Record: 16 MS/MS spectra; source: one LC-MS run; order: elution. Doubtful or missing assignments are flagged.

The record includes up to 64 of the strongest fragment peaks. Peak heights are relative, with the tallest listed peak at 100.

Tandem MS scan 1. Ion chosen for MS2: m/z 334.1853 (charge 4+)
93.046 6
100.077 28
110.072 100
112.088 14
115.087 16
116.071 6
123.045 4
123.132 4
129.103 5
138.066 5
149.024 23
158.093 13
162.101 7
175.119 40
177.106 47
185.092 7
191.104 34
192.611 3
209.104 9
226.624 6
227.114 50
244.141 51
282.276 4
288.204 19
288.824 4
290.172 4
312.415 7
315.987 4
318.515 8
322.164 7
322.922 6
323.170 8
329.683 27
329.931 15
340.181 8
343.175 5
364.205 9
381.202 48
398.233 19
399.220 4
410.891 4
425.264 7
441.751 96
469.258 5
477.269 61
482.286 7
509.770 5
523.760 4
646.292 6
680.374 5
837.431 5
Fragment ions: 175.119 = y1, 288.204 = y2, 425.264 = y3, 482.286 = y4, 398.233 = y6++, 441.751 = y7++, 477.269 = y8++, 318.515 = y8+++, 364.205 = y9+++, 244.141 = b2, 381.202 = b3, 191.104 = b3++, 226.624 = b4++, 158.093 = y1-NH3, 227.114 = b2-NH3, 329.683 = parent-H2O++++, 329.931 = parent-NH3++++, 209.104 = internal HA, 110.072 = H immonium, 112.088 = R-NH3 immonium
Putative IDs:
1. SRHASER(+28.03)GHLR: 0.85
Formula: C54H92N24O16 | Error: -0.2 ppm | Explained intensity: 71% | Measured neutral mass: 1332.712 Da | Residues the ladder does not order: S1-R2, E6-R7

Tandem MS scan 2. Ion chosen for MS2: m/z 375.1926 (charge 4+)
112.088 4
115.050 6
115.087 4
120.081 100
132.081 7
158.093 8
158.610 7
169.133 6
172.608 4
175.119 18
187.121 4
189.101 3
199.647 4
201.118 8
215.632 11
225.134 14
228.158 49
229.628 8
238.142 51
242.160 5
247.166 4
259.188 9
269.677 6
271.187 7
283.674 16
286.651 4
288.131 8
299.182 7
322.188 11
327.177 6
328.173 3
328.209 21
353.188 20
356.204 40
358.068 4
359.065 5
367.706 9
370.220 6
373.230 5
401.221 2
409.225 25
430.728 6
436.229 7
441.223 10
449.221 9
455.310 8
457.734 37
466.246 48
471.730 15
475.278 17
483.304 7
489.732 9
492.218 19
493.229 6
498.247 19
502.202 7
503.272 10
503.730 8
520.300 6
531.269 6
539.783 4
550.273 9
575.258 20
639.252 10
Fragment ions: 175.119 = y1, 322.188 = y2, 436.229 = y3, 550.273 = y5, 367.706 = y6++, 441.223 = y7++, 498.247 = y8++, 242.160 = b2, 299.182 = b3, 356.204 = b4, 503.272 = b5, 158.093 = y1-NH3, 409.225 = y7-CH4SO++, 466.246 = y8-CH4SO++, 489.732 = y8-NH3++, 225.134 = b2-NH3, 271.187 = a3, 328.209 = a4, 475.278 = a5, 112.088 = R-NH3 immonium, 120.081 = F immonium
Putative IDs:
1. GR(+28.03)GGFNM(+15.99)R(+28.03)GGNFR: 0.90
Formula: C63H100N24O17S | Error: -0.4 ppm | Explained intensity: 47% | Measured neutral mass: 1496.741 Da | Residues the ladder does not order: G1-R2

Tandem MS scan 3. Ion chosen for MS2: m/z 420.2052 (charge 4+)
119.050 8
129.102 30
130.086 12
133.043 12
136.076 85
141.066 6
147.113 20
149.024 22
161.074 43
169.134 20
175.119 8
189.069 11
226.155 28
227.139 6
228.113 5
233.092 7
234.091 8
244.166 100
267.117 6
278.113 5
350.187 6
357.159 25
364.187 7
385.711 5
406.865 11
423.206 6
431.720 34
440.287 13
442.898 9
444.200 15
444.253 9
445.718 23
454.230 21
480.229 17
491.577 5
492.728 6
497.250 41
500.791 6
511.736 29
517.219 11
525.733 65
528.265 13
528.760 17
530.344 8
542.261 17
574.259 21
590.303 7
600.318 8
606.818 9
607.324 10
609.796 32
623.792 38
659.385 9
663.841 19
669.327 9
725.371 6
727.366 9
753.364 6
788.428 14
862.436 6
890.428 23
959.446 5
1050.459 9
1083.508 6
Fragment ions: 147.113 = y1, 244.166 = y2, 440.287 = y4, 600.318 = y5, 606.818 = y9++, 663.841 = y10++, 442.898 = y10+++, 497.250 = y11+++, 189.069 = b2, 129.102 = y1-H2O, 130.086 = y1-NH3, 226.155 = y2-H2O, 227.139 = y2-NH3, 161.074 = a2, 357.159 = internal C(+57.02)PV, 590.303 = internal YNQR(+28.03), 133.043 = C(cam) immonium, 136.076 = Y immonium, 607.324 = y9++ isotope
Putative IDs:
1. GMYNQR(+28.03)YHC(+57.02)PVPK: 0.85
Formula: C74H112N22O19S2 | Error: +0.1 ppm | Explained intensity: 44% | Measured neutral mass: 1676.792 Da | Residues the ladder does not order: G1-M2, Q5-H8, P10-V11

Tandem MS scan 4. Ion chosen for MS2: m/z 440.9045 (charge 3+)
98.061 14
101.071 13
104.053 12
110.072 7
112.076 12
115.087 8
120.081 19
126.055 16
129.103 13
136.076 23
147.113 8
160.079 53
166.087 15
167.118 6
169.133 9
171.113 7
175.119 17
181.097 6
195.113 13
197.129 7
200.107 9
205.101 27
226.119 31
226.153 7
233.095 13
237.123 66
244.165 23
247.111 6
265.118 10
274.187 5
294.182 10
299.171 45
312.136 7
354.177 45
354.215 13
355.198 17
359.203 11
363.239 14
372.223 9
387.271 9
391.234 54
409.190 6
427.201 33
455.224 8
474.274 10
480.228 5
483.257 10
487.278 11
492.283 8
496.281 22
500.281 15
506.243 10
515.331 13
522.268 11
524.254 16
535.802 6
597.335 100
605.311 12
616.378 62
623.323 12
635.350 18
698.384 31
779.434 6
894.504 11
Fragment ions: 147.113 = y1, 244.165 = y2, 372.223 = y3, 500.281 = y4, 597.335 = y5, 299.171 = y5++, 698.384 = y6, 894.504 = y8, 496.281 = y9++, 233.095 = b2, 427.201 = b4, 524.254 = b5, 623.323 = b6, 129.103 = y1-H2O, 226.153 = y2-H2O, 354.215 = y3-H2O, 355.198 = y3-NH3, 483.257 = y4-NH3, 779.434 = y7-H2O, 487.278 = y9-H2O++, 535.802 = y10-H2O++, 312.136 = b3-H2O, 409.190 = b4-H2O, 506.243 = b5-H2O, 605.311 = b6-H2O, 205.101 = a2, 167.118 = internal PP-CO, 169.133 = internal PV-CO, 195.113 = internal PP, 197.129 = internal PV, 226.119 = internal PQ, 294.182 = internal PPV, 354.177 = internal PQQ, 391.234 = internal PPPV, 455.224 = internal TPQQ, 492.283 = internal PPPVT, 101.071 = Q immonium, 104.053 = M immonium
Putative IDs:
1. MTPPPVTPQQPK: 0.99
Formula: C59H97N15O17S | Error: +0.7 ppm | Explained intensity: 61% | Measured neutral mass: 1319.692 Da | Residues the ladder does not order: M1-T2

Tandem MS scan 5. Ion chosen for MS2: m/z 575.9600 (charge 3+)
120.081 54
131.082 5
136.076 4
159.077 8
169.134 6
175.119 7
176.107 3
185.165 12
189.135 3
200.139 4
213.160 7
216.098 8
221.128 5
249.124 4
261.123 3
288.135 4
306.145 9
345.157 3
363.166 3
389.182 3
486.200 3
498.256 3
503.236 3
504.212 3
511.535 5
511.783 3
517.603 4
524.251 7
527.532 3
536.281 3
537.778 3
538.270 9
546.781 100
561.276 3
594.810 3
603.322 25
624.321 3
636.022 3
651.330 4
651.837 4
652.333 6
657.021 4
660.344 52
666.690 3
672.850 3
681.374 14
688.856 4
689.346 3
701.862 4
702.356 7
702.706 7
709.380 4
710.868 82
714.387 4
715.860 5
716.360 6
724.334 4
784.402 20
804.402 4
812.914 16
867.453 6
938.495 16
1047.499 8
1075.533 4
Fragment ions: 175.119 = y1, 561.276 = y5, 724.334 = y6, 498.256 = y8++, 546.781 = y9++, 603.322 = y10++, 660.344 = y11++, 710.868 = y12++, 784.402 = y13++, 812.914 = y14++, 159.077 = b2, 306.145 = b3, 1075.533 = y9-NH3, 537.778 = y9-H2O++, 538.270 = y9-NH3++, 594.810 = y10-NH3++, 651.837 = y11-NH3++, 701.862 = y12-H2O++, 702.356 = y12-NH3++, 804.402 = y14-NH3++, 288.135 = b3-H2O, 389.182 = b4-H2O, 504.212 = b5-NH3, 131.082 = a2, 216.098 = internal TN, 221.128 = internal FT-CO, 249.124 = internal FT, 345.157 = internal FTN-H2O, 363.166 = internal FTN, 120.081 = F immonium, 136.076 = Y immonium, 652.333 = y11-NH3++ isotope
Putative IDs:
1. TGFTNIPSR(+28.03)YGTNNR: 0.85
Formula: C74H116N24O24 | Error: -0.7 ppm | Explained intensity: 74% | Measured neutral mass: 1724.858 Da | Residues the ladder does not order: S8-R9, G11-N14

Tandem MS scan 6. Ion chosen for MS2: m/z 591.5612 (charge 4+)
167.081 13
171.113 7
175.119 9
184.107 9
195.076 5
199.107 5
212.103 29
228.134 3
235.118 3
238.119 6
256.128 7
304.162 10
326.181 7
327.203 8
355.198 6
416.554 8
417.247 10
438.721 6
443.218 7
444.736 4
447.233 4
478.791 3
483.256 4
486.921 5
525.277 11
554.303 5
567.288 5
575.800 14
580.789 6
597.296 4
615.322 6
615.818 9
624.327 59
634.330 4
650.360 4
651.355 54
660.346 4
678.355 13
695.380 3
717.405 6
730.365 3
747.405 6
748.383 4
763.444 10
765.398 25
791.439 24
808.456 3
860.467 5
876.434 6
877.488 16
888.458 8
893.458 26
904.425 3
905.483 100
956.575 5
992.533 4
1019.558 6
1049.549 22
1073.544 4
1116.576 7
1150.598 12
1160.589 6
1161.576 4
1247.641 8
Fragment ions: 175.119 = y1, 304.162 = y2, 417.247 = y3, 554.303 = y4, 651.355 = y5, 326.181 = y5++, 765.398 = y6, 893.458 = y7, 447.233 = y7++, 992.533 = y8, 1049.549 = y9, 525.277 = y9++, 1150.598 = y10, 575.800 = y10++, 1247.641 = y11, 624.327 = y11++, 416.554 = y11+++, 486.921 = y13+++, 678.355 = b6, 791.439 = b7, 905.483 = b8, 1116.576 = b10, 730.365 = b20+++, 634.330 = y5-NH3, 876.434 = y7-NH3, 438.721 = y7-NH3++, 567.288 = y10-NH3++, 615.322 = y11-H2O++, 615.818 = y11-NH3++, 660.346 = b6-H2O, 888.458 = b8-NH3, 444.736 = b8-NH3++, 650.360 = a6, 763.444 = a7, 877.488 = a8, 171.113 = internal PT-CO, 184.107 = internal NP-CO, 199.107 = internal PT, 212.103 = internal NP, 228.134 = internal LN, 235.118 = internal PH, 238.119 = internal PTG-H2O, 256.128 = internal PTG, 355.198 = internal PTGV, 483.256 = internal PTGVQ, 597.296 = internal PTGVQN
Putative IDs:
1. STAR(+14.02)FTLNPNPTGVQNPHIER: 0.75
Measured neutral mass: 2362.216 Da

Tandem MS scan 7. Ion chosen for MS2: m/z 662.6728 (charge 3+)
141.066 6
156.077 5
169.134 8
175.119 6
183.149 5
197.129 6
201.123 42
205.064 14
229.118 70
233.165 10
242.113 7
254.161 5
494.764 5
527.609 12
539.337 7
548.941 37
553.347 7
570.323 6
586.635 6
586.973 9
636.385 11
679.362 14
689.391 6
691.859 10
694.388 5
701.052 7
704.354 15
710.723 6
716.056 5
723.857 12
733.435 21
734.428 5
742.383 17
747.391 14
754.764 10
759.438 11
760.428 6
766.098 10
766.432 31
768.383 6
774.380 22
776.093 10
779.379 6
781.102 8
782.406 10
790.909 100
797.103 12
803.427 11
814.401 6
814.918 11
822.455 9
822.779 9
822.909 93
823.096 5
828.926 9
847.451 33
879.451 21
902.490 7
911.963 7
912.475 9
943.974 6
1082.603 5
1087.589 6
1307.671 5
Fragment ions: 175.119 = y1, 679.362 = y6, 570.323 = y9++, 723.857 = y11++, 774.380 = y12++, 822.909 = y13++, 548.941 = y13+++, 879.451 = y14++, 586.635 = y14+++, 943.974 = y15++, 229.118 = b2, 691.859 = y11-CH4SO++, 742.383 = y12-CH4SO++, 790.909 = y13-CH4SO++, 814.401 = y13-NH3++, 847.451 = y14-CH4SO++, 201.123 = a2, 586.973 = y14+++ isotope
Putative IDs:
1. VELPTC(+57.02)M(+15.99)YR(+28.03)LPNVHGR: 0.85
Formula: C86H140N26O24S2 | Error: -0.5 ppm | Explained intensity: 56% | Measured neutral mass: 1984.997 Da | Residues the ladder does not order: C6-M7, Y8-L10, P11-G15

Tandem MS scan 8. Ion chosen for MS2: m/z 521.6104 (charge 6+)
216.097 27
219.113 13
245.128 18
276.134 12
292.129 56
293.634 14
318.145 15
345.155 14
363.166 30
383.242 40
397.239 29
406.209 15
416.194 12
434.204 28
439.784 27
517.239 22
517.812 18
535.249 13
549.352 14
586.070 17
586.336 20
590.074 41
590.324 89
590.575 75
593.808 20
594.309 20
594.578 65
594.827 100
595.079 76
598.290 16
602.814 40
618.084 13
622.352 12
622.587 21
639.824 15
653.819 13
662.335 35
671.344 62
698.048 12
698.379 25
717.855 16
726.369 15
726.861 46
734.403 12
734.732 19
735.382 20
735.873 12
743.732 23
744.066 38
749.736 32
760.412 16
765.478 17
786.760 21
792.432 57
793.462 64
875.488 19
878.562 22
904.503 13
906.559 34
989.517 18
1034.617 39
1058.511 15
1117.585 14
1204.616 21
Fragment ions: 594.309 = y4, 875.488 = y6, 989.517 = y7, 1117.585 = y8, 1204.616 = y9, 602.814 = y9++, 671.344 = y10++, 735.382 = y11++, 792.432 = y19+++, 292.129 = b3, 363.166 = b4, 434.204 = b5, 535.249 = b6, 698.379 = b14++, 593.808 = y9-H2O++, 662.335 = y10-H2O++, 726.369 = y11-H2O++, 726.861 = y11-NH3++, 345.155 = b4-H2O, 416.194 = b5-H2O, 517.239 = b6-H2O, 406.209 = a5, 276.134 = internal GFA, 549.352 = internal PGPR(+28.03)L
Putative IDs:
1. SGFAATSQPGPR(+28.03)LPFIQHSQNPR(+28.03)FYHK: 0.75
Measured neutral mass: 3123.619 Da

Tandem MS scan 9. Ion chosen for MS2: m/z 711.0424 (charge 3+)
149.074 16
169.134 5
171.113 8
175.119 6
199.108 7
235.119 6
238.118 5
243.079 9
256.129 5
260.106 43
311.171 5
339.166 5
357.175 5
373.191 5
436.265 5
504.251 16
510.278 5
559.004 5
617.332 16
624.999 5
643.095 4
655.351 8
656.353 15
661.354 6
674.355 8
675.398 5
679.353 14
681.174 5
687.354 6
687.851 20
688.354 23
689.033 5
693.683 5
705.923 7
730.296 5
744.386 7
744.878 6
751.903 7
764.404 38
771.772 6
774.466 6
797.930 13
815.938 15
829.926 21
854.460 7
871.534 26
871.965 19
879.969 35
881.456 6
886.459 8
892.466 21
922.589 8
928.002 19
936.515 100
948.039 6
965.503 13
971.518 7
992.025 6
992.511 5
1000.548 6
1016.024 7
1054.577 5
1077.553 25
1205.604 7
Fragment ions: 175.119 = y1, 504.251 = y4, 617.332 = y5, 764.404 = y6, 892.466 = y7, 1077.553 = y9, 1205.604 = y10, 751.903 = y12++, 815.938 = y13++, 879.969 = y14++, 936.515 = y15++, 1000.548 = y16++, 260.106 = b2, 373.191 = b3, 1054.577 = b8, 928.002 = y15-NH3++, 992.025 = y16-NH3++, 243.079 = b2-NH3
Putative IDs:
1. MQLQQR(+28.03)LQGQQFLNQSR: 0.85
Formula: C90H151N31O27S | Error: -2.9 ppm | Explained intensity: 49% | Measured neutral mass: 2130.105 Da | Residues the ladder does not order: R6-L7, G9-Q10, N14-S16

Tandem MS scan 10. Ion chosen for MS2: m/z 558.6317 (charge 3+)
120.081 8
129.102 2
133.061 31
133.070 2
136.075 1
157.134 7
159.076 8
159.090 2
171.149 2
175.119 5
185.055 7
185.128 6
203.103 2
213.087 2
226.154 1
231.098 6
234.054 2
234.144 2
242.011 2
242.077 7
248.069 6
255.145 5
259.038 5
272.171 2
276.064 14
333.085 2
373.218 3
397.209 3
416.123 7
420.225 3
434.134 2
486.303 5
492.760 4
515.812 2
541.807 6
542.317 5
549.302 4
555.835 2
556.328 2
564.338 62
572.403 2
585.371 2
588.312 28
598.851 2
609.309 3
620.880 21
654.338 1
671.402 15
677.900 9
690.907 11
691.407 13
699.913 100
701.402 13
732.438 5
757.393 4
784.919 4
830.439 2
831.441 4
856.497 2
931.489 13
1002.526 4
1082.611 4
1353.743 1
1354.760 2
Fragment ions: 175.119 = y1, 272.171 = y2, 373.218 = y3, 486.303 = y4, 585.371 = y5, 732.438 = y6, 515.812 = y8++, 564.338 = y9++, 620.880 = y10++, 671.402 = y11++, 699.913 = y12++, 276.064 = b2, 333.085 = b3, 434.134 = b4, 255.145 = y2-NH3, 690.907 = y12-H2O++, 691.407 = y12-NH3++, 416.123 = b4-H2O, 248.069 = a2, 159.076 = internal GT, 120.081 = F immonium
Putative IDs:
1. DC(+57.02)GTLPNR(+28.03)FVITPR: 0.85
Formula: C73H120N22O21S | Error: +0.8 ppm | Explained intensity: 58% | Measured neutral mass: 1672.873 Da | Residues the ladder does not order: D1-C2, N7-R8

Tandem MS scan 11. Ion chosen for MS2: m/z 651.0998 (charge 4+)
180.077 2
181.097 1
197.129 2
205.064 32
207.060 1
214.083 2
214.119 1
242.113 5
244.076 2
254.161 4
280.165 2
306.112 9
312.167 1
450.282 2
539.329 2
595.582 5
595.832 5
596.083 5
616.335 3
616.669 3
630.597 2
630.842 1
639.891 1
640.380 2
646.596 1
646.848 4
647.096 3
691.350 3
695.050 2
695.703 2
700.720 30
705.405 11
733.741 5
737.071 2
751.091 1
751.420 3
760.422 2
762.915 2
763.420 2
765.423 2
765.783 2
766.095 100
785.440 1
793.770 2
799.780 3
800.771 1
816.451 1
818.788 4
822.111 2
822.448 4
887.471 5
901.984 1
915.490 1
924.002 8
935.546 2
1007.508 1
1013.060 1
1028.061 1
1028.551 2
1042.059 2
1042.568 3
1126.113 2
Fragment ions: 539.329 = y5, 640.380 = y6, 639.891 = y12++, 705.405 = y13++, 762.915 = y14++, 924.002 = y17++, 616.335 = y17+++, 700.720 = y19+++, 733.741 = y20+++, 766.095 = y21+++, 799.780 = y22+++, 818.788 = y23+++, 205.064 = b2, 306.112 = b3, 254.161 = y2-H2O, 312.167 = y3-NH3, 915.490 = y17-NH3++, 1042.059 = y19-NH3++, 242.113 = b3-CH4SO, 646.596 = parent-H2O++++, 646.848 = parent-NH3++++, 197.129 = internal PV, 450.282 = internal PVPR, 691.350 = internal PRPPQD, 616.669 = y17+++ isotope, 647.096 = parent-NH3++++ isotope, 763.420 = y14++ isotope, 1042.568 = y19-NH3++ isotope
Putative IDs:
1. M(+15.99)GTPVPRPPQDMGQIGVR(+28.03)TPLGPR: 0.30
Measured neutral mass: 2600.370 Da

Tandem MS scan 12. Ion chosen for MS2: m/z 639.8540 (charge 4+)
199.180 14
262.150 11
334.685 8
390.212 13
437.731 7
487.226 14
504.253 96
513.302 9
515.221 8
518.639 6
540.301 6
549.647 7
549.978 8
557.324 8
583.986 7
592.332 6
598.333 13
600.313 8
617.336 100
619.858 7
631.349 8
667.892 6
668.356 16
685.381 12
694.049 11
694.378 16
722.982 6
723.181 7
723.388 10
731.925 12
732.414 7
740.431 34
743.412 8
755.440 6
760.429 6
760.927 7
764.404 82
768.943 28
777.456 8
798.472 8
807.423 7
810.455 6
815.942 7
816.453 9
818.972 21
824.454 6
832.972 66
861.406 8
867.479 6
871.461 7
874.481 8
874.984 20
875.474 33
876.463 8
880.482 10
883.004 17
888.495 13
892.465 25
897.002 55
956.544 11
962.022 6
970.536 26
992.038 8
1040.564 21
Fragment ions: 262.150 = y2, 390.212 = y3, 504.253 = y4, 617.336 = y5, 764.404 = y6, 892.465 = y7, 815.942 = y13++, 557.324 = b4, 685.381 = b5, 798.472 = b6, 619.858 = b9++, 740.431 = b11++, 768.943 = b12++, 832.972 = b13++, 897.002 = b14++, 598.333 = b14+++, 970.536 = b15++, 487.226 = y4-NH3, 600.313 = y5-NH3, 437.731 = y7-H2O++, 807.423 = y13-NH3++, 871.461 = y14-NH3++, 992.038 = y16-NH3++, 540.301 = b4-NH3, 668.356 = b5-NH3, 334.685 = b5-NH3++, 667.892 = b10-NH3++, 731.925 = b11-NH3++, 760.429 = b12-NH3++, 824.454 = b13-NH3++, 888.495 = b14-NH3++, 962.022 = b15-NH3++, 760.927 = b12-NH3++ isotope
Putative IDs:
1. QLR(+28.03)MQLQQR(+28.03)LQGQQFLNQSR: 0.85
Formula: C109H186N38O31S | Error: +0.1 ppm | Explained intensity: 69% | Measured neutral mass: 2555.387 Da | Residues the ladder does not order: Q1-M4, Q8-R9, L10-Q11, S19-R20

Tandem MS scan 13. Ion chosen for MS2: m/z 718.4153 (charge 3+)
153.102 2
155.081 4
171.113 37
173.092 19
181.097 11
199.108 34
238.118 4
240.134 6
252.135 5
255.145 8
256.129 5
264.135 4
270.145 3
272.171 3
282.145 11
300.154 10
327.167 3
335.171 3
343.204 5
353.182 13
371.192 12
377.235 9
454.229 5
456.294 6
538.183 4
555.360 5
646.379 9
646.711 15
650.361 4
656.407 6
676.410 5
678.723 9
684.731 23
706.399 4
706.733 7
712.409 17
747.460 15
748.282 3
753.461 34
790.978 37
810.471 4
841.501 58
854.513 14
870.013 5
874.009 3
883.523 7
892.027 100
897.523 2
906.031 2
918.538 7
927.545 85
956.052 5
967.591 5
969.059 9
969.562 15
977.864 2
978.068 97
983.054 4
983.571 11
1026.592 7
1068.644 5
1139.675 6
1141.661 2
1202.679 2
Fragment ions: 272.171 = y2, 456.294 = y4, 555.360 = y5, 656.407 = y6, 753.461 = y7, 377.235 = y7++, 854.513 = y8, 967.591 = y9, 1068.644 = y10, 1139.675 = y11, 747.460 = y14++, 790.978 = y15++, 841.501 = y16++, 892.027 = y17++, 927.545 = y18++, 978.068 = y19++, 1026.592 = y20++, 684.731 = y20+++, 199.108 = b2, 300.154 = b3, 371.192 = b4, 650.361 = b13++, 255.145 = y2-NH3, 918.538 = y18-H2O++, 969.059 = y19-H2O++, 969.562 = y19-NH3++, 181.097 = b2-H2O, 282.145 = b3-H2O, 353.182 = b4-H2O, 454.229 = b5-H2O, 171.113 = a2, 712.409 = parent-H2O+++, 155.081 = internal TA-H2O, 173.092 = internal TA, 252.135 = internal PTA-H2O, 270.145 = internal PTA
Putative IDs:
1. TPTATTSGIR(+28.03)ATLTPTVLAPR: 0.85
Formula: C94H165N27O30 | Error: +1.2 ppm | Explained intensity: 84% | Measured neutral mass: 2152.224 Da | Residues the ladder does not order: G8-R10, L18-A19, P20-R21

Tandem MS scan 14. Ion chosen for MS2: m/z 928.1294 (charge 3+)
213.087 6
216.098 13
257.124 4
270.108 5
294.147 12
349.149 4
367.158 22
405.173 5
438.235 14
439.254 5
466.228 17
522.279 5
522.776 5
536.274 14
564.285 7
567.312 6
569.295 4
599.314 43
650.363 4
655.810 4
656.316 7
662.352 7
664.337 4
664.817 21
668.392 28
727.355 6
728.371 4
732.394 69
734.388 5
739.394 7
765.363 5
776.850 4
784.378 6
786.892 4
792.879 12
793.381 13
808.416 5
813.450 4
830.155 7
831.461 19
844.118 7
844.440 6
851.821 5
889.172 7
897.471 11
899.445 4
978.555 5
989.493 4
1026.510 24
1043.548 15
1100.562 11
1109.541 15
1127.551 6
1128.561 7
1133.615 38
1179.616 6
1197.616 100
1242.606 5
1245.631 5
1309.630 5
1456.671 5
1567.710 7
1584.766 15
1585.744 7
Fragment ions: 294.147 = y2, 536.274 = y4, 732.394 = y6, 831.461 = y7, 1043.548 = y9, 522.279 = y9++, 1100.562 = y10, 1197.616 = y11, 599.314 = y11++, 1242.606 = y24++, 569.295 = b6, 739.394 = b8, 897.471 = b10, 1026.510 = b11, 1127.551 = b12, 1456.671 = b15, 1584.766 = b16, 405.173 = y3-H2O, 813.450 = y7-H2O, 1133.615 = y11-CH4SO, 1179.616 = y11-H2O, 567.312 = y11-CH4SO++, 650.363 = b7-H2O, 808.416 = b9-H2O, 1109.541 = b12-H2O, 1567.710 = b16-NH3, 213.087 = internal PD, 216.098 = internal TN, 257.124 = internal QQ, 270.108 = internal GPD, 367.158 = internal PGPD, 439.254 = internal PVLE, 466.228 = internal PGPDV, 522.776 = y9++ isotope, 1128.561 = b12 isotope
Putative IDs:
1. VPTPSSVASAETNSQQPGPDVPVLEM(+15.99)K picked at isotope +1: 0.99
Formula: C118H193N31O44S | Explained intensity: 71% | Measured neutral mass: 2781.366 Da (M+1 peak) | Residues the ladder does not order: V1-T3, P4-S6, V7-A8, S9-A10, N13-Q15, P19-D20, P22-V23, L24-E25, M26-K27

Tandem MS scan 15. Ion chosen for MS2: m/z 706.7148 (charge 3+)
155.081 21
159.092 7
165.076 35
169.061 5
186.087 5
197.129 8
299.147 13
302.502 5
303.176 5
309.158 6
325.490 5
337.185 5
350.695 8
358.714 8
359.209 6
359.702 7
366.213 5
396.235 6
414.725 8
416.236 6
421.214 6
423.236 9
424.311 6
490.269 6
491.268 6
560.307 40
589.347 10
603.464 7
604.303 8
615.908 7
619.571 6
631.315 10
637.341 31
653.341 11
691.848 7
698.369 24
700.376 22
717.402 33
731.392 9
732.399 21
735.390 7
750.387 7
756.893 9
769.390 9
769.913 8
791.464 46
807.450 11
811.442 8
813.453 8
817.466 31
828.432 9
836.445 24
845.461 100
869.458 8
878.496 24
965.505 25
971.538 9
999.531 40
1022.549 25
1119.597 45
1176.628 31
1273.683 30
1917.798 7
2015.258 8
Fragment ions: 791.464 = y7, 396.235 = y7++, 878.496 = y8, 1022.549 = y10, 1119.597 = y11, 560.307 = y11++, 1176.628 = y12, 1273.683 = y13, 637.341 = y13++, 589.347 = b4, 717.402 = b5, 359.209 = b5++, 845.461 = b6, 423.236 = b6++, 999.531 = b8, 756.893 = y15-NH3++, 700.376 = b5-NH3, 350.695 = b5-NH3++, 828.432 = b6-NH3, 414.725 = b6-NH3++, 491.268 = b8-H2O++, 817.466 = a6, 971.538 = a8, 155.081 = internal PG
Putative IDs:
1. QLR(+28.03)YQQPGPGSSPSSFLLK: 0.35
Measured neutral mass: 2117.123 Da

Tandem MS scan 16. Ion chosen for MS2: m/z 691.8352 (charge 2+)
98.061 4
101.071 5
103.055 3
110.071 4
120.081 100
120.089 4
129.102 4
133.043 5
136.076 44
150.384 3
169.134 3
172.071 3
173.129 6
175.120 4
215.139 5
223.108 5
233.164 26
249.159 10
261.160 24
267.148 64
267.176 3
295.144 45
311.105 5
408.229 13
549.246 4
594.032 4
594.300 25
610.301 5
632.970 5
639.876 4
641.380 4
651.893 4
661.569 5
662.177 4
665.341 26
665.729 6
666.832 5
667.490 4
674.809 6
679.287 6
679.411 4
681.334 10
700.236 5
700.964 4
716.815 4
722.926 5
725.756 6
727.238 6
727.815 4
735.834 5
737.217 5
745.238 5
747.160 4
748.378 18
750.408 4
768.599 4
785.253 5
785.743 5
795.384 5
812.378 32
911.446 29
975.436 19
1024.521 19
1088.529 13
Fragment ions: 594.300 = y4, 665.341 = y5, 812.378 = y6, 975.436 = y7, 1088.529 = y8, 295.144 = b2, 408.229 = b3, 748.378 = y6-CH4SO, 911.446 = y7-CH4SO, 1024.521 = y8-CH4SO, 267.148 = a2, 233.164 = internal FL-CO, 261.160 = internal FL, 311.105 = internal YM(+15.99), 120.081 = F immonium, 136.076 = Y immonium
Putative IDs:
1. FFLYM(+15.99)APR(+28.03)YM: 0.85
Formula: C68H95N13O14S2 | Error: -0.3 ppm | Explained intensity: 69% | Measured neutral mass: 1381.656 Da | Residues the ladder does not order: P7-M10

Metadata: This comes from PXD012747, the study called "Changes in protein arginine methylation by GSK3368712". Taxon: Homo sapiens. The study asks how inhibiting Type I protein arginine methyltransferases with GSK3368712 changes arginine methylation in cancer cell lines. Cells were treated with DMSO, GSK3368712, the PRMT5 inhibitor GSK3203591 or both for 4 days. Methylated peptides were enriched with antibodies against monomethyl, asymmetric dimethyl and symmetric dimethyl arginine. The enzyme used for digestion was trypsin. Fragmentation: HCD.